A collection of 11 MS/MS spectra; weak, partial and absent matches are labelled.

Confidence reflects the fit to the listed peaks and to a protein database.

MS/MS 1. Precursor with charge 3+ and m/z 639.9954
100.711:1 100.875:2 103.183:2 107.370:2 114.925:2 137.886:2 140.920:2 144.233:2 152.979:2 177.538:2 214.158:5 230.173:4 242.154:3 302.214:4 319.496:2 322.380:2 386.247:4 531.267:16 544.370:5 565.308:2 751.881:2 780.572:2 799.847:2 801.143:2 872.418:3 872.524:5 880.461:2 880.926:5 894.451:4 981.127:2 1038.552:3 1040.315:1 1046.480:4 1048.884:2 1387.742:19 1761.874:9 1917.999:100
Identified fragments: y3²⁺ +K(+229.16)AR = 302.214, y6 +GPD = 872.524, y11 = 1387.742, y12²⁺ +D = 751.881, b3 +(+229.16)-ADD = 531.267, b8 = 1046.480, precursor = 1917.999, intact tag = 230.173
Top hit: (+229.16)-ADDPTMGEGPDK(+229.16)AR (0.90)
Modifications: a TMT 6/10/11-plex tag on the N-terminus and a TMT 6/10/11-plex tag on K12
Formula: C74[13C]8H134N20[15N]2O28S
Intensity explained: 68%
Protein's organism: Mus musculus
Observed mass: 1916.964 Da

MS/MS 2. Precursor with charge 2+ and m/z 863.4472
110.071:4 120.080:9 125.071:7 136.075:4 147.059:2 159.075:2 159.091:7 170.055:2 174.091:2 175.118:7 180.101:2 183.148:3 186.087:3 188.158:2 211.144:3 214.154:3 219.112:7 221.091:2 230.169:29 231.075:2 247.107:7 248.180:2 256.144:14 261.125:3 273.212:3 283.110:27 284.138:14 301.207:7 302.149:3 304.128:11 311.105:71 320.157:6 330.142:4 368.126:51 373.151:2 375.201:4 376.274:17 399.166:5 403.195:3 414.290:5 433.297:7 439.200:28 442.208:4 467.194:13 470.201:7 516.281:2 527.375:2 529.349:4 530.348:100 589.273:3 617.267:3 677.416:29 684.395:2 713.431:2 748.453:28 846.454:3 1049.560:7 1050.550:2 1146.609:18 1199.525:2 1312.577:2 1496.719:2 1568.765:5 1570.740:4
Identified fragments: y1 +R = 175.118, y10 = 1199.525, b1 +(+229.16)-A = 301.207, b2 +L = 414.290, b3 +L = 527.375, b5 +EG = 713.431, a1 = 273.212, imm. F = 120.080, intact tag = 230.169
Top hit: (+229.16)-ALLEGMGSC(+71.04)LFER (0.90)
Modifications: a TMT 6/10/11-plex tag on the N-terminus and propionamide on C9
Formula: C72[13C]4H125N18[15N]O22S2
Intensity explained: 10%
Protein's organism: Mus musculus
Observed mass: 1724.880 Da

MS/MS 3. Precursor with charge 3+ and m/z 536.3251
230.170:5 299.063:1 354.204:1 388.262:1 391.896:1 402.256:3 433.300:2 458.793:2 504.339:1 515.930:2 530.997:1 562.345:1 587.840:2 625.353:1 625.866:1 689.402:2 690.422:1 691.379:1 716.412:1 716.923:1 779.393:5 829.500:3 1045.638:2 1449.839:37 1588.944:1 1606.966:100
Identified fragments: y2 +GK(+229.16) = 433.300, y3 +E = 562.345, y4 +E = 691.379, b3²⁺ +(+229.16)-SK(+229.16)E = 402.256, b4²⁺ +L = 458.793, b5 +E = 1045.638, b6²⁺ +E = 587.840, precursor = 1606.966, intact tag = 230.170
Top hit: (+229.16)-SK(+229.16)ELEEGK(+229.16) (0.90)
Modifications: a TMT 6/10/11-plex tag on the N-terminus, a TMT 6/10/11-plex tag on K2 and a TMT 6/10/11-plex tag on K8
Formula: C62[13C]12H126N13[15N]3O22
Intensity explained: 65%
Protein's organism: Mus musculus
Observed mass: 1605.953 Da

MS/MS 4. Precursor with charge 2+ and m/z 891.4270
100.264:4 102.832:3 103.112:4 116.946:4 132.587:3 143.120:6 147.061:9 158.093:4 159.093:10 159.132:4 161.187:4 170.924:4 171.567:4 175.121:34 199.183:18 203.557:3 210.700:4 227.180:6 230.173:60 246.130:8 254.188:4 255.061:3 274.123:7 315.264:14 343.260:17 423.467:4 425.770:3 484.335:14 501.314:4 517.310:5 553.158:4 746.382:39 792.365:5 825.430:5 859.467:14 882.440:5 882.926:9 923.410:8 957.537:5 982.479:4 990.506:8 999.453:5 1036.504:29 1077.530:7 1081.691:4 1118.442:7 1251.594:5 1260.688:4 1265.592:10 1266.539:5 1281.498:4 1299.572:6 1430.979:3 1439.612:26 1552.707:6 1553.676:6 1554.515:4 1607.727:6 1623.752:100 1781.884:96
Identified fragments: y1 +R = 175.121, y6 = 792.365, y7 +M = 923.410, y8 +L = 1036.504, y10 +ND = 1265.592, y11 +C(+71.04) = 1439.612, b1 +(+229.16)-L = 343.260, b2 +C(+71.04) = 517.310, b4 +ND = 746.382, b5 +L = 859.467, b6 +M = 990.506, b7 +S = 1077.530, b8 +C(+71.04) = 1251.594, b11 +VQE = 1607.727, y1-NH3 = 158.093, a1 = 315.264, precursor-H2O²⁺ = 882.440, precursor-NH3²⁺ = 882.926, precursor = 1781.884, intact tag = 230.173
Top hit: (+229.16)-LC(+71.04)NDLMSC(+71.04)VQER (0.99)
Modifications: a TMT 6/10/11-plex tag on the N-terminus, propionamide on C2 and propionamide on C8
Formula: C69[13C]4H125N20[15N]O24S3
Intensity explained: 57%
Protein's organism: Mus musculus
Observed mass: 1780.839 Da

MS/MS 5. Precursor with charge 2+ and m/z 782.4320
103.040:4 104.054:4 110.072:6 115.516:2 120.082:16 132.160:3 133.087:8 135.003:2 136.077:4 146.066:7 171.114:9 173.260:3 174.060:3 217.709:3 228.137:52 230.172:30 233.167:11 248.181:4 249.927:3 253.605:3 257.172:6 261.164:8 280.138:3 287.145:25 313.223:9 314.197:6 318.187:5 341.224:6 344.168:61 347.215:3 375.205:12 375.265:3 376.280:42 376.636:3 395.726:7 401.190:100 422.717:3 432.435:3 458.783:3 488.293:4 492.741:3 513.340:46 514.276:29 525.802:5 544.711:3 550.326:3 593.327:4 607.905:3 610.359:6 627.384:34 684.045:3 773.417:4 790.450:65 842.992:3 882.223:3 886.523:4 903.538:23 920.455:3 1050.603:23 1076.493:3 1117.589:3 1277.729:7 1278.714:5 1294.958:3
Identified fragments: y1 +K(+229.16) = 376.280, y2 +H = 513.340, y3 +N = 627.384, y4 +Y = 790.450, y5 +I = 903.538, y6 +F = 1050.603, y6²⁺ = 525.802, y9 +GGL = 1277.729, b1 +(+42.01)-M = 174.060, b2 +I = 287.145, b3 +G = 344.168, b4 +G = 401.190, b5 +L = 514.276, y3-NH3 = 610.359, y4-NH3 = 773.417, a1 = 146.066, int IG = 171.114, int IGG = 228.137, int LF-CO = 233.167, int LF = 261.164, int GLF = 318.187, int IGGL = 341.224, int GGLF = 375.205, imm. M = 104.054, imm. H = 110.072, imm. F = 120.082, imm. Y = 136.077, intact tag = 230.172
Top hit: (+42.01)-MIGGLFIYNHK(+229.16) (0.99)
Modifications: acetylation on the N-terminus and a TMT 6/10/11-plex tag on K11
Formula: C71[13C]4H115N16[15N]O17S
Intensity explained: 83%
Protein's organism: Mus musculus
Observed mass: 1562.849 Da

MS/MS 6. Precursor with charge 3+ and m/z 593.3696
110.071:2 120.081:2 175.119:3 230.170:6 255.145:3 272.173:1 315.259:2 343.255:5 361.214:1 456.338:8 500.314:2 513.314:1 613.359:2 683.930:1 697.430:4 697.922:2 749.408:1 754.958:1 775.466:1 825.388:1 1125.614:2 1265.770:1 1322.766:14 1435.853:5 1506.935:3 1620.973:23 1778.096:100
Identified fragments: y1 +R = 175.119, y2 +P = 272.173, y5 +GAL = 513.314, y7²⁺ +K(+229.16)E = 500.314, y9²⁺ +PE = 613.359, y10 +P = 1322.766, y11 +L = 1435.853, b1 +(+229.16)-I = 343.255, b2 +L = 456.338, b7 = 1265.770, b9²⁺ +GA = 697.430, b10 +L = 1506.935, y2-NH3 = 255.145, a1 = 315.259, precursor = 1778.096, intact tag = 230.170
Top hit: (+229.16)-ILPPEK(+229.16)EGALPR (0.99)
Modifications: a TMT 6/10/11-plex tag on the N-terminus and a TMT 6/10/11-plex tag on K6
Formula: C76[13C]8H142N18[15N]2O21
Intensity explained: 82%
Observed mass: 1777.087 Da

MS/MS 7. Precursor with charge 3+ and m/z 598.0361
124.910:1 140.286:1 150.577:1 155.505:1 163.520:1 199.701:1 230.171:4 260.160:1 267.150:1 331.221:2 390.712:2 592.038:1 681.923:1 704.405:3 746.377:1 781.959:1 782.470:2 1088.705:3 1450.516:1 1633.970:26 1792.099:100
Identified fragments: y4 = 704.405, y8²⁺ = 681.923, b1 +(+229.16)-T = 331.221, b6 = 1088.705, precursor-H2O³⁺ = 592.038, precursor = 1792.099, intact tag = 230.171
Top hit: (+229.16)-TVTISK(+229.16)PC(+71.04)GK(+229.16) (0.90)
Modifications: a TMT 6/10/11-plex tag on the N-terminus, a TMT 6/10/11-plex tag on K6, propionamide on C8 and a TMT 6/10/11-plex tag on K10
Formula: C71[13C]12H145N16[15N]3O21S
Intensity explained: 73%
Protein's organism: Mus musculus
Observed mass: 1791.086 Da

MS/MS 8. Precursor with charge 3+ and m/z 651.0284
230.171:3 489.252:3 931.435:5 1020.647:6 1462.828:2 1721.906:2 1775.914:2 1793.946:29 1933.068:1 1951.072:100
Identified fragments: y5 = 1020.647, y10 = 1462.828, b3 +(+229.16)-GSD = 489.252, b8 = 931.435, precursor = 1951.072, intact tag = 230.171
Top hit: (+229.16)-GSDQAGADASK(+229.16)EK(+229.16) (0.60)
Observed mass: 1950.063 Da

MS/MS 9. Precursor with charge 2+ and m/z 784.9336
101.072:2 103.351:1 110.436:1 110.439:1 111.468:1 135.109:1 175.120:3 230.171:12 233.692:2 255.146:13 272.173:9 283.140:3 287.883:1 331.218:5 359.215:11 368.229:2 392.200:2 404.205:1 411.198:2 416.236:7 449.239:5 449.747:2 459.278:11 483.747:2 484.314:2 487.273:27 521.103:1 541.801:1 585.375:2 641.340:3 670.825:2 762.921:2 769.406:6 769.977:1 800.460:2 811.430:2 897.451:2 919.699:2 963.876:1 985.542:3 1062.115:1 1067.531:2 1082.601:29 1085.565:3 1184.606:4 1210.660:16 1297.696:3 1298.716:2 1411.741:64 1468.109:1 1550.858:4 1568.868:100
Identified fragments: y1 +R = 175.120, y2 +P = 272.173, y5 +TVL = 585.375, y7 +QS = 800.460, y9 +GQ = 985.542, y10 +P = 1082.601, y10²⁺ = 541.801, y12 +GA = 1210.660, b1 +(+229.16)-E = 359.215, b2 +G = 416.236, b3 +A = 487.273, b5 +PG = 641.340, b6 +Q = 769.406, b10 = 1184.606, b11 +L = 1297.696, y2-NH3 = 255.146, y3-NH3 = 368.229, b9-H2O = 1067.531, a1 = 331.218, a3 = 459.278, precursor = 1568.868, int PGQ = 283.140, int PGQQ = 411.198, imm. Q = 101.072, intact tag = 230.171
Top hit: (+229.16)-EGAPGQQSTVLPR (0.99)
Modifications: a TMT 6/10/11-plex tag on the N-terminus
Formula: C64[13C]4H114N19[15N]O22
Intensity explained: 71%
Protein's organism: Mus musculus
Observed mass: 1567.853 Da

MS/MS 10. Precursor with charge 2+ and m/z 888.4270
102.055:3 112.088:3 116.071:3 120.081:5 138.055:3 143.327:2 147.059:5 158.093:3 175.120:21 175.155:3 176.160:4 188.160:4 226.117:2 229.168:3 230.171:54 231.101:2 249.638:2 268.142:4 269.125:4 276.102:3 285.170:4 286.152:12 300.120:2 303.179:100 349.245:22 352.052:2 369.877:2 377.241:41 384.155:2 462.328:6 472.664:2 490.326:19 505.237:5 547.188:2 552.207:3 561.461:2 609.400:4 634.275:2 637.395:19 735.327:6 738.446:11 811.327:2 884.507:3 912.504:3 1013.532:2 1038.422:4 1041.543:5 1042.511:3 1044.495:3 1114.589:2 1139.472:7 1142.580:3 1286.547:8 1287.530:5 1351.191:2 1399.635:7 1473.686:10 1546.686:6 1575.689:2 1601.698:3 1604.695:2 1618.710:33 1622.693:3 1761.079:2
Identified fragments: y1 +R = 175.120, y2 +Q = 303.179, y4 +SD = 505.237, y5 +E = 634.275, y6 +T = 735.327, y8 +C(+71.04)E = 1038.422, y9 +T = 1139.472, y10 +F = 1286.547, y11 +L = 1399.635, b1 +(+229.16)-F = 377.241, b2 +L = 490.326, b3 +F = 637.395, b4 +T = 738.446, b6 +C(+71.04)E = 1041.543, b7 +T = 1142.580, b10 +ESD = 1473.686, y1-NH3 = 158.093, y2-H2O = 285.170, y2-NH3 = 286.152, a1 = 349.245, a2 = 462.328, a3 = 609.400, a6 = 1013.532, a7 = 1114.589, int ET = 231.101, int TC(+71.04) = 276.102, imm. E = 102.055, imm. R-NH3 = 112.088, imm. F = 120.081, intact tag = 230.171
Top hit: (+229.16)-FLFTC(+71.04)ETESDQR (0.99)
Modifications: a TMT 6/10/11-plex tag on the N-terminus and propionamide on C5
Formula: C74[13C]4H119N18[15N]O26S
Intensity explained: 76%
Protein's organism: Mus musculus
Observed mass: 1774.839 Da

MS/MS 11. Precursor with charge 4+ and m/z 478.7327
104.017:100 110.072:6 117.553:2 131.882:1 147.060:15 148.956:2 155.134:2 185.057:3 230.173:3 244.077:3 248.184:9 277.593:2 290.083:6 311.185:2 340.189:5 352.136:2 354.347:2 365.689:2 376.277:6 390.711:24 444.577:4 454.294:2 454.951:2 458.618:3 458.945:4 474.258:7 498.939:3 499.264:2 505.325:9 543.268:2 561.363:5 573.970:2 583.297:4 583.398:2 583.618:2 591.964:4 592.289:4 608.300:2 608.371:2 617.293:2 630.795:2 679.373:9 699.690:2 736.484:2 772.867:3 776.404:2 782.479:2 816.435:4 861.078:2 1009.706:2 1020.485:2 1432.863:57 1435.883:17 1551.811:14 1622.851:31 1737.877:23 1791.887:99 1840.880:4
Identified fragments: y1 +K(+229.16) = 376.277, y2 +E = 505.325, y3 +C(+71.04) = 679.373, y3²⁺ = 340.189, y4 +H = 816.435, b9²⁺ = 617.293, y7-NH3²⁺ = 543.268, imm. H = 110.072, intact tag = 230.173
Top hit: (+229.16)-C(+71.04)DAGYTGQHC(+71.04)EK(+229.16) (0.90)
Modifications: a TMT 6/10/11-plex tag on the N-terminus, propionamide on C1, propionamide on C10 and a TMT 6/10/11-plex tag on K12
Formula: C74[13C]8H128N20[15N]2O26S2
Intensity explained: 9%
Protein's organism: Mus musculus
Observed mass: 1910.902 Da

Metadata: Derived from Mus musculus. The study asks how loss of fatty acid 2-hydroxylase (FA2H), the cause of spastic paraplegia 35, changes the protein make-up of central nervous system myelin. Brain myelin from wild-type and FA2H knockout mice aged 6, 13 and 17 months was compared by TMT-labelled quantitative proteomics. Myelin purified from brain by sucrose gradient; acetone precipitation, DTT reduction, acrylamide alkylation, trypsin digestion, TMTsixplex labelling, OFFGEL fractionation (12 fractions), StageTip desalting; Easy-nLC C18 60 min gradient, Orbitrap Velos HCD top10. Enzyme: trypsin. Source instrument: LTQ Orbitrap Velos. The software merged each recognised isotope cluster into one peak at charge 1.